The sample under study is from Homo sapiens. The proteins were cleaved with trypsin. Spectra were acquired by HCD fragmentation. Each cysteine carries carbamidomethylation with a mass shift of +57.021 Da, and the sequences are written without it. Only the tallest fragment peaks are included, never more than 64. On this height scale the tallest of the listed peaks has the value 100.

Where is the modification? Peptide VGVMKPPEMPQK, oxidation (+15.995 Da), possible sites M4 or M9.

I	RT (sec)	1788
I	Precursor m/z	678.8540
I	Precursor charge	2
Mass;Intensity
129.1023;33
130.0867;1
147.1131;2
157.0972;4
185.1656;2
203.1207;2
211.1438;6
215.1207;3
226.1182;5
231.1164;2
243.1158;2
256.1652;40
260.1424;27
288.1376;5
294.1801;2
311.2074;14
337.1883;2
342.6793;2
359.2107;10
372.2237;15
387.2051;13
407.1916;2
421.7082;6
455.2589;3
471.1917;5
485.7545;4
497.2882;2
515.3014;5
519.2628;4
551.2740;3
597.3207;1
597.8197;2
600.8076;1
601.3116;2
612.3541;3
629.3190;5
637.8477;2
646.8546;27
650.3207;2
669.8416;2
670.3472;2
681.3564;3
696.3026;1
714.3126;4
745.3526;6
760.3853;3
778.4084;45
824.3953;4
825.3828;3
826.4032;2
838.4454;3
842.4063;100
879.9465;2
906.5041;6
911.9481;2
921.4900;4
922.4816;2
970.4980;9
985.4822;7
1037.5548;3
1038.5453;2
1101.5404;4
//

M9 fits b4 at 387.2051, y7 at 842.4063 and y8 at 970.4980; the alternative, M4, fails to. M9 carries the modification: VGVMKPPEM[Oxidation]PQK.

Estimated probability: 0.99
Ions assigned: 147.1131 y1, 372.2237 y3, 519.2628 y4, 745.3526 y6, 842.4063 y7, 421.7082 y7²⁺, 970.4980 y8, 485.7545 y8²⁺, 1101.5404 y9, 551.2740 y9²⁺, 600.8076 y10²⁺, 629.3190 y11²⁺, 157.0972 b2, 256.1652 b3, 387.2051 b4, 515.3014 b5, 612.3541 b6, 838.4454 b8, 985.4822 b9, 130.0867 y1-NH3, 455.2589 y4-CH4SO, 681.3564 y6-CH4SO, 778.4084 y7-CH4SO, 824.3953 y7-H2O, 825.3828 y7-NH3, 906.5041 y8-CH4SO, 597.3207 y11-CH4SO²⁺, 497.2882 b5-H2O, 921.4900 b9-CH4SO, 129.1023 a2, 359.2107 a4, 646.8546 prec-CH4SO²⁺, 669.8416 prec-H2O²⁺, 670.3472 prec-NH3²⁺, 203.1207 internal-VM-CO, 226.1182 internal-PQ, 231.1164 internal-VM, 260.1424 internal-MK, 288.1376 internal-GVM, 471.1917 internal-PPEM[Oxidation], 696.3026 internal-PPEM[Oxidation]PQ